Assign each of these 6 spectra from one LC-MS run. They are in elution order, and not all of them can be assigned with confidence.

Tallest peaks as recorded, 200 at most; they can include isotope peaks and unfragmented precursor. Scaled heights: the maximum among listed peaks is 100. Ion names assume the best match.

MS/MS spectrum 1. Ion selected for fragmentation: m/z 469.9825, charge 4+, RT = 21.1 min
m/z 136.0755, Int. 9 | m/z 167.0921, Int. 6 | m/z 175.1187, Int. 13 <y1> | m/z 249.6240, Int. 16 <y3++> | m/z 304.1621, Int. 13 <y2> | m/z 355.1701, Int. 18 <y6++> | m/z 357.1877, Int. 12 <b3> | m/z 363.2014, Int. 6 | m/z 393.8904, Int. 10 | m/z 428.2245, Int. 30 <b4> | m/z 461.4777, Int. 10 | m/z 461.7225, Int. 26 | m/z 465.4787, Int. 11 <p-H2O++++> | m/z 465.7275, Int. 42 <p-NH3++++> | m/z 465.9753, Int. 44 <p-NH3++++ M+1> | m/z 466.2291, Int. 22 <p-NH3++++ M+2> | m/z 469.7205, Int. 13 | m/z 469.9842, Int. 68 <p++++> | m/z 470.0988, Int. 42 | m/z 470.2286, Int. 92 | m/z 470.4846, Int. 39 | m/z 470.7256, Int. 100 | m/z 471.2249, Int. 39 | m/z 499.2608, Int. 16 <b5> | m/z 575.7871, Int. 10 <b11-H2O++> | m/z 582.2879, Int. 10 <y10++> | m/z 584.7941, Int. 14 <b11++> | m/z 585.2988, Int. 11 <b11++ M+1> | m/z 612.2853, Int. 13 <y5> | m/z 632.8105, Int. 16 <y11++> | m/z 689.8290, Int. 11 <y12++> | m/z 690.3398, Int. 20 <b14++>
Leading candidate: REAAANTNRPSPGGH[Carbamidomethyl]ER (confidence 60%); alternatively REAAANTNRPSPGGHE[Carbamidomethyl]R (confidence 10%); alternatively none of these (confidence 30%)
The doubt is over which residue is modified.

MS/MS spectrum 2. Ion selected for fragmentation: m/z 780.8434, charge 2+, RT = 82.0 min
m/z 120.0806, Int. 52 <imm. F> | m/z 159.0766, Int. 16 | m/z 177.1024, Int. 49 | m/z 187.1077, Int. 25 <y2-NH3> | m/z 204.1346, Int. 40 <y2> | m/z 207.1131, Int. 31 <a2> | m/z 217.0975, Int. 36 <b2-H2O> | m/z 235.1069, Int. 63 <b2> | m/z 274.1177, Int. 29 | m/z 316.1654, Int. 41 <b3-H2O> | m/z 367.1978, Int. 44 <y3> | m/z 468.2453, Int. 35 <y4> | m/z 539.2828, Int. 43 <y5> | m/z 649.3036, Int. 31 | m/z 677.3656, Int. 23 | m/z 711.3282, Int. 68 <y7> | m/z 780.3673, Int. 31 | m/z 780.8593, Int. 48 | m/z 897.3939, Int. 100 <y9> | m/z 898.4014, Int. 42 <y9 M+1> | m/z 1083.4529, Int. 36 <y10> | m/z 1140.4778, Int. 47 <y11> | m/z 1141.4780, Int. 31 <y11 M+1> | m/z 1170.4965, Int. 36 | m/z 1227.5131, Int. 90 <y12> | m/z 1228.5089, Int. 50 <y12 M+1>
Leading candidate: FSVSGE[Carbamidomethyl]GEGDATYGK (confidence 70%); alternatively none of these (confidence 30%)

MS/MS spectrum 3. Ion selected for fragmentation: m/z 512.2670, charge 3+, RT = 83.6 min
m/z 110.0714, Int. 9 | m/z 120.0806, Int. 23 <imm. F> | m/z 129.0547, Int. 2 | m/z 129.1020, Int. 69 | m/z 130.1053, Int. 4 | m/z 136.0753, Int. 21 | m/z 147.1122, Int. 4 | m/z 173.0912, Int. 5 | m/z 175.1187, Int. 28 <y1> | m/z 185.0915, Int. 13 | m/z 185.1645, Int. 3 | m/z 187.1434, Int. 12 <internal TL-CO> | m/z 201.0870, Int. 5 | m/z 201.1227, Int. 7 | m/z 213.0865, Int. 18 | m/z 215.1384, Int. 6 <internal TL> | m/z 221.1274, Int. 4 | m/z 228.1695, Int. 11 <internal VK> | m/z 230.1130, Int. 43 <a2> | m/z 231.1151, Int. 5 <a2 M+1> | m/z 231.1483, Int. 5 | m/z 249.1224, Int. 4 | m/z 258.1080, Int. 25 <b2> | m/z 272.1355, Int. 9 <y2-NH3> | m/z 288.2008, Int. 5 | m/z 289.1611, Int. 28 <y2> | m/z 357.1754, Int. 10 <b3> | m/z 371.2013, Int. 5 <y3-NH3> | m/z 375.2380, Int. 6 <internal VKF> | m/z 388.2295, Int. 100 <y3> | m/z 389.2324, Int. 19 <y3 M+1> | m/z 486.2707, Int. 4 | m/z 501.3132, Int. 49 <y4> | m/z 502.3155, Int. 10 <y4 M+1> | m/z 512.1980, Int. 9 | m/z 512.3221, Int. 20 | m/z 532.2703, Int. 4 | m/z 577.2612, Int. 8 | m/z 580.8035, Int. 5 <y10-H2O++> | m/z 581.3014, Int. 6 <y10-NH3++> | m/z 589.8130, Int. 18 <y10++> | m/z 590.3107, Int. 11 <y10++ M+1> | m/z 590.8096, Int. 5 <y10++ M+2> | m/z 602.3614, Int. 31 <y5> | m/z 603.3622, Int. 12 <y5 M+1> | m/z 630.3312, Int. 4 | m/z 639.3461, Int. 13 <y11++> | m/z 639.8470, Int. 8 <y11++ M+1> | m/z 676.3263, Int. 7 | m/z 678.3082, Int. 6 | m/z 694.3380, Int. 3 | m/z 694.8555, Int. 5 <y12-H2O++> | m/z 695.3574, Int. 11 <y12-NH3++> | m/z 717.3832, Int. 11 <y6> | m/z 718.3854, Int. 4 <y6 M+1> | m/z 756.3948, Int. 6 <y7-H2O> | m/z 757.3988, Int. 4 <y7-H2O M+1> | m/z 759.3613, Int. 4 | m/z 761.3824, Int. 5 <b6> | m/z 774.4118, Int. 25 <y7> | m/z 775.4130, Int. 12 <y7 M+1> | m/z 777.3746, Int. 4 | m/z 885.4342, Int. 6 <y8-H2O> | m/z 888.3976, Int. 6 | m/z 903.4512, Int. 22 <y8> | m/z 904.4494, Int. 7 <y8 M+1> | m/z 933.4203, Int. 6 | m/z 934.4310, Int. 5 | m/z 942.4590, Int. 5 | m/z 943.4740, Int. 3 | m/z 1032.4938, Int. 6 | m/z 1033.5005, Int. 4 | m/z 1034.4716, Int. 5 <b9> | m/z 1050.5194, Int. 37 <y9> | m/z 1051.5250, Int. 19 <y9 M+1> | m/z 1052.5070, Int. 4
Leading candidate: [Carbamidomethyl]-AEVKFEGDTLVNR (confidence 40%); alternatively AE[Carbamidomethyl]VKFEGDTLVNR (confidence 30%); alternatively none of these (confidence 30%)
The doubt is over which residue is modified.

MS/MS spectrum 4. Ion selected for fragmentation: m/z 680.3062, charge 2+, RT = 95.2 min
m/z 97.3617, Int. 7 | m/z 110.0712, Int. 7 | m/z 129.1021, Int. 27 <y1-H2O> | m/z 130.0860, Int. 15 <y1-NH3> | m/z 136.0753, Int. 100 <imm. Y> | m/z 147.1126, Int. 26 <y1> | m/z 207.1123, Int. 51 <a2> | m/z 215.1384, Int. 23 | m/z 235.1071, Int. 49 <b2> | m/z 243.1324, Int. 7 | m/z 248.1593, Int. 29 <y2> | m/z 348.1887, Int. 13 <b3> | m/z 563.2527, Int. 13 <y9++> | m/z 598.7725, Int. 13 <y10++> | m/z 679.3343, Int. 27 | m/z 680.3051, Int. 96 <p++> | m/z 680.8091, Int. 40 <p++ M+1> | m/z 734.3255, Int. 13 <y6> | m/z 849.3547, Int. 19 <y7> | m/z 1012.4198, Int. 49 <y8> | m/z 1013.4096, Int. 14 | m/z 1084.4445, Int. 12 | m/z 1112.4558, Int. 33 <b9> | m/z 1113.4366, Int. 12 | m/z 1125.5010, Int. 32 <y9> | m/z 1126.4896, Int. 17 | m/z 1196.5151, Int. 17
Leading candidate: YALYDATYETK + a sodium ion in place of a proton (+21.982 Da) (site open) (confidence 90%)

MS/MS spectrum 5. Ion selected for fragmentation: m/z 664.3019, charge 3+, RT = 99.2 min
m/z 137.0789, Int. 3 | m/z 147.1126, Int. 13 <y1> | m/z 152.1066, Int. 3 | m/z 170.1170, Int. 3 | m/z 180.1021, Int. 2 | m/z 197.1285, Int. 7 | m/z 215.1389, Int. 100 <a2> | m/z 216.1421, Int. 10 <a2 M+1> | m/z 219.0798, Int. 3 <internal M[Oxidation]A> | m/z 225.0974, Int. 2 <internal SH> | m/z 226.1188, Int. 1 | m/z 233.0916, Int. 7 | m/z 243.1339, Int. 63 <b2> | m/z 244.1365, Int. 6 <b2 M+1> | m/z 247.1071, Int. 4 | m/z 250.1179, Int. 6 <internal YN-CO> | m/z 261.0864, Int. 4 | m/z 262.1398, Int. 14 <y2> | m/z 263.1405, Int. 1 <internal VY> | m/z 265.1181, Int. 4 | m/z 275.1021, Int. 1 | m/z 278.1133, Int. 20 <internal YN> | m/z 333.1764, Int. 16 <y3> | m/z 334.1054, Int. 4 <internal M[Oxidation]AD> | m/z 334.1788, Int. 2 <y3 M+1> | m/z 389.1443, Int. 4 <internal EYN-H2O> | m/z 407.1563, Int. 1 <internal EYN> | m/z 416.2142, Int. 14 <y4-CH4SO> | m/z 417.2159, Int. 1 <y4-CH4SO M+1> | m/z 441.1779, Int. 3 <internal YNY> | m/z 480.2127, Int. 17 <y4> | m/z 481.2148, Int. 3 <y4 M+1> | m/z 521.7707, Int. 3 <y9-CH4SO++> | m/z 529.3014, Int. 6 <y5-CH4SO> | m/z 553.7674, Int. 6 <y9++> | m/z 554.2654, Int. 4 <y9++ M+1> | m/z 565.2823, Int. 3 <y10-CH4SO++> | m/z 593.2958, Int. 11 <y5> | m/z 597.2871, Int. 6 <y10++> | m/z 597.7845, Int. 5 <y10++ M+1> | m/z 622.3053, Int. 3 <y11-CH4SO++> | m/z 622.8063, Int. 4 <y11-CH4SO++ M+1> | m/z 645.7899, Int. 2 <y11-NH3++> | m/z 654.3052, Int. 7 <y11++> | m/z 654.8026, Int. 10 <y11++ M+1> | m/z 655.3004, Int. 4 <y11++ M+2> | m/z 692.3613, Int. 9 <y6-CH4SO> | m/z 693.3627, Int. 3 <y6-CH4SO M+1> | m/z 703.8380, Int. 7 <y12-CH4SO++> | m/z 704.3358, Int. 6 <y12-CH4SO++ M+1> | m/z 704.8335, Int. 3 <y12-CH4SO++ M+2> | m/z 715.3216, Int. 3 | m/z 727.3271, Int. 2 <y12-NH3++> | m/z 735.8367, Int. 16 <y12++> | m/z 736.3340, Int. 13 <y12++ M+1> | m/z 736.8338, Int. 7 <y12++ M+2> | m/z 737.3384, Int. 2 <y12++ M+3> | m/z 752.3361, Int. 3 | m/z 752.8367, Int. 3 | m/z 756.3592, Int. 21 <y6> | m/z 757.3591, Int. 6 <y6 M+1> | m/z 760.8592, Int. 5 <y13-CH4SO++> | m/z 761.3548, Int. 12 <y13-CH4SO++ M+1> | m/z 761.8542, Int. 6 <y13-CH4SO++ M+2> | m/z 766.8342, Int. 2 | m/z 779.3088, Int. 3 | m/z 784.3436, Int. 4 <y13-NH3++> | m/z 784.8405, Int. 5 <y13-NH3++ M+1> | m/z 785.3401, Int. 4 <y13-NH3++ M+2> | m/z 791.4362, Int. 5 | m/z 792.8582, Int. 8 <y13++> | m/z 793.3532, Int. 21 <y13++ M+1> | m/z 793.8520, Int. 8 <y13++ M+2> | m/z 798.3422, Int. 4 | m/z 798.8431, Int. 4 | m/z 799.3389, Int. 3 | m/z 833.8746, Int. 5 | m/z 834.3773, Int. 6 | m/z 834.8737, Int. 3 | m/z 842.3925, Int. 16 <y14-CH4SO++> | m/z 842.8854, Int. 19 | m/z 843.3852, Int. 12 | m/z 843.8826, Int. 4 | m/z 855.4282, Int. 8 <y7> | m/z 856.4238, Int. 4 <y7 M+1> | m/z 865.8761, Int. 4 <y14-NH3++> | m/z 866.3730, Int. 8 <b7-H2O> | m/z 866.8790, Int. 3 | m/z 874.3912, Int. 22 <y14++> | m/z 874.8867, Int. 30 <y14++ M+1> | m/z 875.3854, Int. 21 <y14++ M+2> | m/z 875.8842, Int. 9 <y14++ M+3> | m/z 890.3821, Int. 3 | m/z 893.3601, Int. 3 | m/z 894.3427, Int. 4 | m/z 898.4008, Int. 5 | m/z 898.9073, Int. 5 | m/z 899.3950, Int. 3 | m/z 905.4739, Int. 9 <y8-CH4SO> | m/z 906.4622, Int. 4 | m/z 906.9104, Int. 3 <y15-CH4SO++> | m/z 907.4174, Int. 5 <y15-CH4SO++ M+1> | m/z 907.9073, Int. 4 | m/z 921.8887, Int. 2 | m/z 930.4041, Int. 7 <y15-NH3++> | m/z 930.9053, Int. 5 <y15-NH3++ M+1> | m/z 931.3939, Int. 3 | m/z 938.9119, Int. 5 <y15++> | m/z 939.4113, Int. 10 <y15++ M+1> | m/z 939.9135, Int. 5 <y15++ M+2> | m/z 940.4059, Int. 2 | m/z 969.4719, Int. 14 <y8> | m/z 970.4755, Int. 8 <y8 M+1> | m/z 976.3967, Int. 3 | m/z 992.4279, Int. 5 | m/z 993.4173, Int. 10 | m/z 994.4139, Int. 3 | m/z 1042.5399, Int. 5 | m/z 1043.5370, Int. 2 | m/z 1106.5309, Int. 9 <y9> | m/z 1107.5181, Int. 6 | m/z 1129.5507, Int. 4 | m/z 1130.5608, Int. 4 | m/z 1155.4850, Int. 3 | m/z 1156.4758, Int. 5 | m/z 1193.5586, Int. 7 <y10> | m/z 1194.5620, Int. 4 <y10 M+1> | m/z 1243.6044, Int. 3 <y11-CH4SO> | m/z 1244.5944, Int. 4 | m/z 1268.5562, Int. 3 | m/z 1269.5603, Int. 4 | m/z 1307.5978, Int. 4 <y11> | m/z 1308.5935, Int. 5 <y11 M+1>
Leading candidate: LEYNYNSHNVYIM[Oxidation]ADK selected as M+1 (confidence 60%); alternatively LEYN[Deamidated]YNSHNVYIM[Oxidation]ADK (confidence 30%)
A deamidated peptide is hard to tell from a heavier isotope of the unmodified one.
Organism: Aequorea victoria

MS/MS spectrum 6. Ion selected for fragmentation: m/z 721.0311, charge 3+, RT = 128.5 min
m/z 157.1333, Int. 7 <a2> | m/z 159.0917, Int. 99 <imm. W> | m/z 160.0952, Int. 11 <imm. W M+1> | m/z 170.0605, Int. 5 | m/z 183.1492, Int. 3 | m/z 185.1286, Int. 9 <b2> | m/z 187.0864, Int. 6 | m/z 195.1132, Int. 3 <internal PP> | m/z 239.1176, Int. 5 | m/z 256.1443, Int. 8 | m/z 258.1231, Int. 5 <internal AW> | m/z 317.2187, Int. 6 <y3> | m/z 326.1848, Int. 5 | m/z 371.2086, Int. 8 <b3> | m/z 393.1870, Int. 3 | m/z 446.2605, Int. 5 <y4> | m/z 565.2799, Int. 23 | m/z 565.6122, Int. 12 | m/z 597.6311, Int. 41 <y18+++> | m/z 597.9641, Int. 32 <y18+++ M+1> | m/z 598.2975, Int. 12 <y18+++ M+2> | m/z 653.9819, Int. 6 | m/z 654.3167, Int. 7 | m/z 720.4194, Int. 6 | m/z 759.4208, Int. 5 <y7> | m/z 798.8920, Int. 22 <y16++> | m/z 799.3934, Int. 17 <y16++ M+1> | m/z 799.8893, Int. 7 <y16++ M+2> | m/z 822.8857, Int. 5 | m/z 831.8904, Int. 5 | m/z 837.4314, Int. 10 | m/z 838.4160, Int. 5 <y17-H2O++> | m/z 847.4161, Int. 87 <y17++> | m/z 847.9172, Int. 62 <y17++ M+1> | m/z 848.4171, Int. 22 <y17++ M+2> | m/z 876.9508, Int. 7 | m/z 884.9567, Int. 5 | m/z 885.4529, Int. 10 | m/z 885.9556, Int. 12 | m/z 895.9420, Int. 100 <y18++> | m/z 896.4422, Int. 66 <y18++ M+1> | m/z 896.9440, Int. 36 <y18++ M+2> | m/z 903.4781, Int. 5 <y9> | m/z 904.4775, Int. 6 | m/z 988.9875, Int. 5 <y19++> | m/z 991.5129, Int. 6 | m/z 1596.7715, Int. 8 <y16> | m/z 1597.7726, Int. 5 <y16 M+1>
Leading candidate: IAWPPPTELGSSGSALEEGIK with a sodium ion in place of a proton (+21.982 Da) (unlocalised) (confidence 40%); alternatively none of these (confidence 60%)

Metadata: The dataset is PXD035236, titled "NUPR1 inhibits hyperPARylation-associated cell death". The sample was prepared from Homo sapiens. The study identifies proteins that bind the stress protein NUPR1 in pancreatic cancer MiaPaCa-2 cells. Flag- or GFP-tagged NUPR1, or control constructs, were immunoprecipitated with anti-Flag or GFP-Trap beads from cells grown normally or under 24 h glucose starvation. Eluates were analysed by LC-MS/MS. Recorded for this sample: strain: MiaPaCa-2; material: cell lysate immunoprecipitate; genotype: GFP-NUPR1 overexpression; treatment: control (complete DMEM); time: 24 h; extract: anti-GFP immunoprecipitation (GFP-Trap). Protease: trypsin. Spectra were recorded on Q Exactive Plus using HCD fragmentation.